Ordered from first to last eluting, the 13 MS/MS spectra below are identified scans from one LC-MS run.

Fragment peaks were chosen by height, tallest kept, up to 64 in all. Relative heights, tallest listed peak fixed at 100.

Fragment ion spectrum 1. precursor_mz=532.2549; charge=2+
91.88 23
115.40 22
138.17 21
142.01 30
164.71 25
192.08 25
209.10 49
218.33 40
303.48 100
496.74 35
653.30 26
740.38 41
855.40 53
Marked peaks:
209.10	b2
496.74	y8^2
740.38	y6
855.40	y7
Rank 1: AHDNHLNSR
Probability correct: 0.90
Error: -0.2 ppm | Species: Drosophila melanogaster

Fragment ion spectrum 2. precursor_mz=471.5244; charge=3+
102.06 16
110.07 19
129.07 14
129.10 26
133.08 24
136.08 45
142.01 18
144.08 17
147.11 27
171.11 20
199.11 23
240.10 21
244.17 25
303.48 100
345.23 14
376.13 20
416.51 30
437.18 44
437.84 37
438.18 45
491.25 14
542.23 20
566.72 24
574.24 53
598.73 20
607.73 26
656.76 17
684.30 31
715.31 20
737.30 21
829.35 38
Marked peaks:
102.06	immonium E
110.07	immonium H
136.08	immonium Y
171.11	a2
199.11	b2
437.18	y3
437.84	y10^3
438.18	y10^3 iso1
574.24	y4
598.73	y9-H2O^2
607.73	y9^2
737.30	y5
Rank 1: TPENM[+15.9949]SYHC[+58.0055]TR
Probability correct: 0.90

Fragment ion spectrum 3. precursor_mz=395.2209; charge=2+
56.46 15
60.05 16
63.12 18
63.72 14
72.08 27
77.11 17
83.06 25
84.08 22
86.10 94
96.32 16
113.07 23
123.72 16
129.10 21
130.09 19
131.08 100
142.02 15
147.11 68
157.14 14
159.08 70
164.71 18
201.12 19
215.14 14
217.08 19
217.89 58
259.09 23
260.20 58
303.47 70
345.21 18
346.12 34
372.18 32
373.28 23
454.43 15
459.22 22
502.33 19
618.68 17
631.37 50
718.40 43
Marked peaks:
60.05	immonium S
84.08	immonium K-NH3
86.10	immonium L/I
129.10	y1-H2O
130.09	y1-NH3
131.08	a2
147.11	y1
159.08	b2
217.08	int(SE)
259.09	int(EE)
260.20	y2
346.12	int(SEE)
372.18	int(EEI)
373.28	y3
502.33	y4
631.37	y5
718.40	y6
Rank 1: ASEEILK
Probability correct: 0.99
Error: -0.9 ppm | Species: Drosophila melanogaster

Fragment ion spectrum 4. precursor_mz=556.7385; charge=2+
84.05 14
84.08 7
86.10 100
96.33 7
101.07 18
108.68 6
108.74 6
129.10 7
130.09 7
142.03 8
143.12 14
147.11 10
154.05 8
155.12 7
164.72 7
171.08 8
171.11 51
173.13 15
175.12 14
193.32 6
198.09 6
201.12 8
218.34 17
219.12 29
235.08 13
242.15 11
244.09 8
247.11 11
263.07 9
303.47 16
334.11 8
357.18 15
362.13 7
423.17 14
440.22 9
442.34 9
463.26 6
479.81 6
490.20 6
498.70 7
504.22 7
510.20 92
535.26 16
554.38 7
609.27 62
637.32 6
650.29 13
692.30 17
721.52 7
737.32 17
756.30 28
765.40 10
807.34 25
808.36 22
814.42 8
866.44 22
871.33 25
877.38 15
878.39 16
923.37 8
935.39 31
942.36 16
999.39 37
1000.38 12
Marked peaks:
86.10	immonium L/I
143.12	a2
171.11	b2
175.12	y1
219.12	int(M[+15.9949]V-CO)
235.08	int(DM[+15.9949]-CO)
242.15	b3
244.09	int(GAD)
247.11	int(M[+15.9949]V)
263.07	int(DM[+15.9949])
334.11	int(ADM[+15.9949])
357.18	b4
423.17	y3
440.22	b5-CH4SO
504.22	b5
510.20	y4
609.27	y5
692.30	y6-CH4SO
756.30	y6
807.34	y7-CH4SO
871.33	y7
935.39	y9-CH4SO
942.36	y8
999.39	y9
Rank 1: LGADM[+15.9949]VSC[+58.0055]SR
Probability correct: 0.90
Species: Drosophila melanogaster

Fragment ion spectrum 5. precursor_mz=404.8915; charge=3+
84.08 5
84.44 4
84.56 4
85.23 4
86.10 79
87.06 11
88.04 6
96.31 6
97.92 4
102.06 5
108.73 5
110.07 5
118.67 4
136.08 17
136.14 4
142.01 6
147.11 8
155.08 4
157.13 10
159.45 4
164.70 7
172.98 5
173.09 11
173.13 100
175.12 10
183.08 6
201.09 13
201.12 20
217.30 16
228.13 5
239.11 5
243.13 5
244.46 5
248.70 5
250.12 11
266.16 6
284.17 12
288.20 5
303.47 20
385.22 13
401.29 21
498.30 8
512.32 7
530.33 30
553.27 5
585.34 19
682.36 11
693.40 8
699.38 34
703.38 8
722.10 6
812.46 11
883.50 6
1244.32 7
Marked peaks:
84.08	immonium K-NH3
86.10	immonium L/I
87.06	immonium N
102.06	immonium E
110.07	immonium H
147.11	y1
173.09	int(EA-CO)
173.13	a2
183.08	int(EA-H2O)
201.09	int(EA)
201.12	b2
228.13	int(IN)
239.11	int(TH)
243.13	int(LE)
266.16	y2-H2O
284.17	y2
385.22	y3
498.30	y4
585.34	y5
682.36	y6-NH3
699.38	y6
812.46	y7
883.50	y8
Rank 1: SLEAINSLTHK
Probability correct: 0.99
Error: +1.4 ppm | Species: Drosophila melanogaster

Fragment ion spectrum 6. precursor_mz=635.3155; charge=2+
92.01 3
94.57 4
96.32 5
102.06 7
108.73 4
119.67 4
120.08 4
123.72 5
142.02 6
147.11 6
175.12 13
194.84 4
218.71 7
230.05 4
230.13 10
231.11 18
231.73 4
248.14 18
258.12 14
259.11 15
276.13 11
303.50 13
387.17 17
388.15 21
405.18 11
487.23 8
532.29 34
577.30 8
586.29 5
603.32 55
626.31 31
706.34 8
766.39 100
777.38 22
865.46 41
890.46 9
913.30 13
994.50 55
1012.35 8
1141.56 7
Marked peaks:
102.06	immonium E
120.08	immonium F
175.12	y1
248.14	a2
258.12	b2-H2O
259.11	b2-NH3
276.13	b2
387.17	b3-H2O
388.15	b3-NH3
405.18	b3
487.23	b4-NH3
532.29	y5
586.29	y6-NH3
603.32	y6
626.31	p-H2O^2
766.39	y7
865.46	y8
994.50	y9
1141.56	y10
Rank 1: QFEVYAGSNVR
Probability correct: 0.99
Error: +1.2 ppm | Species: Drosophila melanogaster

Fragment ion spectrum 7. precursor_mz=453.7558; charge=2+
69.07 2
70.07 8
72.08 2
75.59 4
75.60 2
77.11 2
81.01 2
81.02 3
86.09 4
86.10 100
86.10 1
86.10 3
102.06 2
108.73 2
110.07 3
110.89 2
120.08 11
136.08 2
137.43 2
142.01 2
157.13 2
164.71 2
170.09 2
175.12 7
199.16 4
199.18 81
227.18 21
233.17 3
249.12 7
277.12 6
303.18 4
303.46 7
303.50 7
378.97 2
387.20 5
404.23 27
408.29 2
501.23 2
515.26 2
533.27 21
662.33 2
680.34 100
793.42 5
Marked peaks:
86.10	immonium L/I
102.06	immonium E
120.08	immonium F
175.12	y1
199.18	a2
227.18	b2
249.12	int(FE-CO)
277.12	int(FE)
303.18	y3
387.20	y4-NH3
404.23	y4
515.26	y5-H2O
533.27	y5
662.33	y6-H2O
680.34	y6
793.42	y7
Rank 1: LIFETGAR
Probability correct: 0.99
Error: -0.0 ppm

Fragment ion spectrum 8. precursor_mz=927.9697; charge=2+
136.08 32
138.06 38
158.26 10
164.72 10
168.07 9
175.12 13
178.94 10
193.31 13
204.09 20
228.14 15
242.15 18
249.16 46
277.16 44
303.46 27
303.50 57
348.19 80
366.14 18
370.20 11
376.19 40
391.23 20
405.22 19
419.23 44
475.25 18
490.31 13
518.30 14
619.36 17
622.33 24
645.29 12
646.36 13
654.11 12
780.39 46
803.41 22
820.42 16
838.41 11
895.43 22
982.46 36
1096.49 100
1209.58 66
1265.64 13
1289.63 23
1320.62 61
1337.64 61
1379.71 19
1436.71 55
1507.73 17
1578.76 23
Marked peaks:
136.08	immonium Y
228.14	int(VQ)
242.15	int(QI)
249.16	a2
277.16	b2
348.19	b3
376.19	y4
391.23	a4
405.22	int(GTFV)
419.23	b4
475.25	y5
518.30	b5
622.33	y6
646.36	b6
780.39	y8
895.43	y9
982.46	y10
1096.49	y11
1209.58	y12
1320.62	y13-NH3
1337.64	y13
1436.71	y14
1507.73	y15
1578.76	y16
Rank 1: YIAAVQINSDGTFVGGDK
Probability correct: 0.99
Error: +4.8 ppm | Species: Drosophila melanogaster

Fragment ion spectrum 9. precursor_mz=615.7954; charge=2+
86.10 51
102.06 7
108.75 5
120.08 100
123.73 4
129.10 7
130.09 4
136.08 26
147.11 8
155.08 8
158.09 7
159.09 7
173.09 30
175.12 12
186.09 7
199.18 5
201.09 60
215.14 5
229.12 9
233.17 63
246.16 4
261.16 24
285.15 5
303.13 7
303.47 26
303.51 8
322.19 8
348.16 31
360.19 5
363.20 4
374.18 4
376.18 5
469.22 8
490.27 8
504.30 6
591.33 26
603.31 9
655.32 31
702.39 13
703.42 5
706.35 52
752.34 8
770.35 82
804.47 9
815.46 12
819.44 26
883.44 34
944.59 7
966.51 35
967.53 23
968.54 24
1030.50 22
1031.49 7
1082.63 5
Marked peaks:
86.10	immonium L/I
102.06	immonium E
120.08	immonium F
158.09	y1-NH3
173.09	a2
175.12	y1
201.09	b2
229.12	int(LD)
233.17	int(FL-CO)
261.16	int(FL)
322.19	y2
348.16	b3
376.18	int(FLD)
469.22	y3
591.33	y5-CH4SO
655.32	y5
706.35	y6-CH4SO
752.34	y6-H2O
770.35	y6
819.44	y7-CH4SO
883.44	y7
966.51	y8-CH4SO
1030.50	y8
Rank 1: AEFLDSVM[Oxidation]FR
Probability correct: 0.99
Error: +1.0 ppm | Species: Drosophila melanogaster

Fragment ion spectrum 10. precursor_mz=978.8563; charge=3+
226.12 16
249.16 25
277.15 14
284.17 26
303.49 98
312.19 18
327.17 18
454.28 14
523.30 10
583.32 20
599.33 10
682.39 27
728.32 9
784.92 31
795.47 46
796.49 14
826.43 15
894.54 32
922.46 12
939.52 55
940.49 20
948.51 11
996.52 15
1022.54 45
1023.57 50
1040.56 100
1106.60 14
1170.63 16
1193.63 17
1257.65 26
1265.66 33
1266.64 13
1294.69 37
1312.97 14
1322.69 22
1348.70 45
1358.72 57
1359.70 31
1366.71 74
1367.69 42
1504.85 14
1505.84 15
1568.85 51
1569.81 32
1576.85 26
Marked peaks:
226.12	int(PQ)
249.16	a2
277.15	b2
284.17	y2
312.19	int(ITP)
327.17	int(TPQ)
454.28	y4
583.32	y5
682.39	y6
784.92	y14^2
795.47	y7
826.43	b8
894.54	y8
939.52	b9
1022.54	b10-H2O
1023.57	y9
1040.56	b10
1170.63	y10
1257.65	y11
1265.66	b12
1348.70	b13-H2O
1358.72	y12
1366.71	b13
1504.85	y14-CH4SO
1505.84	y14-CH4SO iso1
1568.85	y14
1576.85	b15
Rank 1: YIANLGHGITPQTPITSM[Oxidation]EVLVEAVHK
Probability correct: 0.99
Error: +5.1 ppm | Species: Drosophila melanogaster

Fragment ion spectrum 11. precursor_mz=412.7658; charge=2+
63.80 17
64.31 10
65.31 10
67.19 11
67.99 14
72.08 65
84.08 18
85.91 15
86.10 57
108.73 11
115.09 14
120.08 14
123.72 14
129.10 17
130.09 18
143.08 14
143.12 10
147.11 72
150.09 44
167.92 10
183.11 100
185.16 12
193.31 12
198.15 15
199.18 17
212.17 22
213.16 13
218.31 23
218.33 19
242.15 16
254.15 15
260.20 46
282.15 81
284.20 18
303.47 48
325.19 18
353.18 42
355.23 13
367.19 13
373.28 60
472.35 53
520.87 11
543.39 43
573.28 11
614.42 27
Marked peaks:
72.08	immonium V
84.08	immonium K-NH3
86.10	immonium L/I
115.09	int(AA-CO)
129.10	y1-H2O
130.09	y1-NH3
143.08	int(AA)
147.11	y1
183.11	a2
185.16	int(VL-CO)
213.16	int(VL)
242.15	int(VAA)
254.15	a3
260.20	y2
282.15	b3
284.20	int(AVL)
325.19	a4
353.18	b4
355.23	int(AAVL)
373.28	y3
472.35	y4
543.39	y5
614.42	y6
Rank 1: [Gln->pyro-Glu]-QVAAVLLK
Probability correct: 0.99
Error: +0.4 ppm

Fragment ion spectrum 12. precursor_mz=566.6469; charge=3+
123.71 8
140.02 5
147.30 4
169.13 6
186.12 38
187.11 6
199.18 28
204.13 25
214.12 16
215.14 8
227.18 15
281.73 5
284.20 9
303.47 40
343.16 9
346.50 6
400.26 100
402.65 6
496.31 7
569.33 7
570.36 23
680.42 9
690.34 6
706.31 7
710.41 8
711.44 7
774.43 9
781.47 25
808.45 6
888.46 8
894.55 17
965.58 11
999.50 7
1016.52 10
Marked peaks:
186.12	y2-H2O
187.11	y2-NH3
199.18	a2
204.13	y2
227.18	b2
284.20	b3
343.16	int(GLGD)
400.26	y4
496.31	y5-NH3
569.33	b6
570.36	y6
774.43	y8
888.46	y9
999.50	y11-NH3
1016.52	y11
Rank 1: ILGLGDLGANGM[Oxidation]GIPVGK
Probability correct: 0.99
Error: +0.4 ppm

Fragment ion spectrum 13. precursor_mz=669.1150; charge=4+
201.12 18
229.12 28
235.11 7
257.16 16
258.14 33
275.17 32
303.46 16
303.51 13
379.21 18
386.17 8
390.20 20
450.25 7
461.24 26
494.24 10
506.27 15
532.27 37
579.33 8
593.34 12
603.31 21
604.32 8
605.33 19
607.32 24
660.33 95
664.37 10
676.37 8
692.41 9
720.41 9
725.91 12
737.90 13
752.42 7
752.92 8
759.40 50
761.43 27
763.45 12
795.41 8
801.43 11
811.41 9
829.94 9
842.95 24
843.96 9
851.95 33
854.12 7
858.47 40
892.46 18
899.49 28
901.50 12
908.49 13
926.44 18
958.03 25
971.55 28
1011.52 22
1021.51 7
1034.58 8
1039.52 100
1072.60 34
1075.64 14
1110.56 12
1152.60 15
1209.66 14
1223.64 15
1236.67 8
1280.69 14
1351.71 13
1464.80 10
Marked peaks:
201.12	a2
229.12	b2
257.16	y2-H2O
258.14	y2-NH3
275.17	y2
379.21	int(LGAH)
386.17	int(AADQ)
390.20	y3
461.24	y4
532.27	y5
579.33	a6
603.31	y6
605.33	y12^2
607.32	b6
660.33	y7
676.37	y14^2
692.41	a7
720.41	b7
725.91	y15^2
752.42	y16-H2O^2
752.92	y16-H2O^2 iso1
759.40	y8
761.43	y16^2
801.43	b16^2
842.95	b17-H2O^2
851.95	b17^2
854.12	y26^3
858.47	y9
892.46	b9
899.49	b18-H2O^2
908.49	b18^2
958.03	b19^2
971.55	y10
1011.52	a10
1021.51	b10-H2O
1039.52	b10
1072.60	y11
1152.60	b11
1209.66	y12
1223.64	b12
1280.69	y13
1464.80	b15
Rank 1: IDLGAHIDGFIAVAAHTIVVGAAADQK
Probability correct: 0.99
Error: +0.9 ppm

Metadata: The specimen is from Drosophila melanogaster. Conditions of this sample: material: cultured cells; medium: Schneider's Drosophila medium; time: 48 h. Protease used: trypsin. Note that the data were acquired on Q Exactive HF with HCD fragmentation.